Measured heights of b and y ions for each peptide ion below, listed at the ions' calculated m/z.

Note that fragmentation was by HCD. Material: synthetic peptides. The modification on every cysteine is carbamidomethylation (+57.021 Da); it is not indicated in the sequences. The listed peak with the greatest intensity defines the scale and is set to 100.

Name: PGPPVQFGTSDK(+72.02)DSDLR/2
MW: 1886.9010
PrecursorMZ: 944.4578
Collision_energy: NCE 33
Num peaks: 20
155.08 33 b2
175.12 71 y1
252.13 23 b3
288.20 73 y2
349.19 11 b4
403.23 7 y3
448.26 21 b5
490.26 12 y4
576.31 11 b6
605.29 9 y5
723.38 8 b7
805.41 21 y6
867.42 100 y15^2
1007.46 11 y8
1108.51 13 y9
1165.53 47 y10
1312.60 46 y11
1440.66 19 y12
1539.73 9 y13
1636.78 27 y14

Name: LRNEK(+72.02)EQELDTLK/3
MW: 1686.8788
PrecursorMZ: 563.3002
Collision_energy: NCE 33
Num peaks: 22
147.11 45 y1
257.14 2 b4^2
260.20 29 y2
270.19 20 b2
295.18 2 y5^2
357.20 41 b5^2
361.24 51 y3
384.24 21 b3
421.72 18 b6^2
476.27 53 y4
485.75 5 b7^2
513.28 89 b4
550.27 6 b8^2
589.36 77 y5
713.39 100 b5
718.40 90 y6
787.90 3 y12^2
842.44 76 b6
846.46 49 y7
970.50 15 b7
975.50 31 y8
1099.54 11 b8

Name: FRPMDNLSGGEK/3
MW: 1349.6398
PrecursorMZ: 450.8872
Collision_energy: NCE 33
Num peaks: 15
147.11 35 y1
239.12 4 y5^2
276.16 4 y2
304.18 29 b2
324.15 3 b5^2
333.18 16 y3
381.17 6 b6^2
390.20 53 y4
477.23 100 y5
532.27 14 b4
590.31 8 y6
647.30 49 b5
704.36 4 y7
761.34 78 b6
874.42 4 b7

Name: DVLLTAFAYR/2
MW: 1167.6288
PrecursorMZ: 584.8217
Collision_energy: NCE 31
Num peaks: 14
175.12 35 y1
215.10 94 b2
314.17 6 y5^2
328.19 52 b3
338.18 9 y2
409.22 12 y3
441.27 8 b4
556.29 32 y4
627.32 36 y5
728.37 100 y6
760.42 1 b7
831.46 4 b8
841.46 57 y7
954.54 18 y8

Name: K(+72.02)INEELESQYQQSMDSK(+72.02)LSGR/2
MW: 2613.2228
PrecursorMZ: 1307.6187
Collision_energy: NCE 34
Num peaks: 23
175.12 20 y1
232.14 25 y2
314.21 41 b2
319.17 62 y3
428.25 32 b3
432.26 45 y4
557.29 28 b4
632.37 15 y5
686.34 31 b5
719.40 100 y6
799.42 10 b6
834.43 39 y7
928.46 8 b7
965.47 27 y8
1015.49 7 b8
1052.50 73 y9
1180.56 41 y10
1308.62 71 y11
1471.68 60 y12
1599.74 19 y13
1686.78 50 y14
1815.82 23 y15
1928.90 10 y16

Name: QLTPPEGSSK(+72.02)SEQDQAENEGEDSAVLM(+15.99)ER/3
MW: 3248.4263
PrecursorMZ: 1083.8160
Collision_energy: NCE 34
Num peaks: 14
175.12 77 y1
242.15 94 b2
304.16 39 y2
343.20 77 b3
451.20 42 y3
564.28 100 y4
663.35 46 y5
734.39 16 y6
821.42 52 y7
936.45 62 y8
1122.51 97 y10
1251.55 28 y11
1365.60 33 y12
1494.64 19 y13

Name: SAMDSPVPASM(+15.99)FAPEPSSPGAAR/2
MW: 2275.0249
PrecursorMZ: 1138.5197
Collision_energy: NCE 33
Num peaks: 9
175.12 88 y1
246.16 11 y2
471.27 100 y5
589.23 13 b6
688.30 14 b7
742.38 42 y8
968.48 77 y10
1039.52 30 y11
1588.74 27 y16

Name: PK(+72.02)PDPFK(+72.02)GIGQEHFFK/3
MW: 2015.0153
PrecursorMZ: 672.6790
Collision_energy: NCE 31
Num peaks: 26
147.11 100 y1
221.13 8 y3^2
255.63 2 b4^2
294.18 7 y2
298.18 60 b2
304.16 44 b5^2
441.25 10 y3
446.72 17 y7^2
477.75 7 b7^2
503.26 27 y8^2
506.26 16 b8^2
510.26 24 b4
531.77 10 y9^2
578.31 25 y4
607.31 24 b5
705.36 5 y11^2
707.35 17 y5
753.89 20 y12^2
754.38 42 b6
859.93 2 y14^2
892.43 89 y7
1005.52 12 y8
1011.51 24 b8
1062.54 62 y9
1262.65 11 y10
1309.68 1 b11

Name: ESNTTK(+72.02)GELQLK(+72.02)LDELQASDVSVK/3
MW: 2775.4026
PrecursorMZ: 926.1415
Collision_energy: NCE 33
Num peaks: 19
147.11 62 y1
217.08 12 b2
246.18 12 y2
333.21 52 y3
432.28 44 y4
547.31 24 y5
634.34 52 y6
705.38 92 y7
733.34 18 b6
790.36 14 b7
833.44 72 y8
919.40 17 b8
946.52 65 y9
1075.56 39 y10
1160.54 43 b10
1190.59 100 y11
1273.63 25 b11
1303.67 69 y12
1503.79 18 y13

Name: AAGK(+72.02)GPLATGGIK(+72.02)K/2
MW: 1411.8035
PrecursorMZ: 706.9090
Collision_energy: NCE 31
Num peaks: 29
143.08 50 b2
147.11 45 y1
200.10 9 b3
347.23 28 y2
400.22 25 b4
430.27 1 y8^2
457.24 13 b5
460.31 7 y3
477.26 1 b11^2
478.79 7 y9^2
507.30 5 y10^2
517.33 13 y4
554.29 3 b6
574.36 22 y5
607.36 4 y11^2
635.87 3 y12^2
667.38 9 b7
671.39 9 y13^2
675.40 41 y6
738.41 2 b8
746.44 24 y7
859.52 3 y8
896.48 1 b10
956.58 50 y9
1013.60 100 y10
1066.59 2 b12
1213.72 1 y11
1270.74 1 y12
1341.77 1 y13

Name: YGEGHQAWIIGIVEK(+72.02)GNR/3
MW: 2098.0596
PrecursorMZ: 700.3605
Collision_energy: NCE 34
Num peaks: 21
175.12 49 y1
221.09 6 b2
289.16 9 y2
346.18 27 y3
465.20 11 b8^2
521.74 6 b9^2
544.22 4 b5
546.30 35 y4
606.79 4 b11^2
672.27 8 b6
675.34 51 y5
743.31 18 b7
774.41 75 y6
887.49 18 y7
929.39 45 b8
944.52 100 y8
1042.47 42 b9
1057.60 27 y9
1155.56 6 b10
1170.68 4 y10
1212.58 20 b11

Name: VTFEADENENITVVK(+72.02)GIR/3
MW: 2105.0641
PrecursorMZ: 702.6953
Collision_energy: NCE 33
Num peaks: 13
175.12 56 y1
201.12 38 b2
288.20 18 y2
345.22 32 y3
477.23 7 b4
545.34 28 y4
548.27 8 b5
644.41 62 y5
743.48 46 y6
792.34 6 b7
844.53 100 y7
957.61 8 y8
1035.43 11 b9

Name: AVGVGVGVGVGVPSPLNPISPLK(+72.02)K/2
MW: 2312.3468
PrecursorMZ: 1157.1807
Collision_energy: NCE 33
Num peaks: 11
147.11 6 y1
171.11 2 b2
228.13 10 b3
327.20 55 b4
384.22 100 b5
483.29 31 b6
540.31 3 b7
639.38 3 b8
951.56 1 b12
1048.61 2 b13
1617.96 16 y15

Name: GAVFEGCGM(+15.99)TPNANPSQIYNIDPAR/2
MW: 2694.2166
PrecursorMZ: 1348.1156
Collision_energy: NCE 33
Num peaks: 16
175.12 15 y1
228.13 8 b3
343.21 100 y3
458.24 17 y4
571.32 3 y5
685.36 13 y6
835.42 4 y15^2
848.43 21 y7
961.51 12 y8
1089.57 7 y9
1273.65 56 y11
1387.70 14 y12
1458.73 7 y13
1572.78 4 y14
1669.83 26 y15
1770.88 4 y16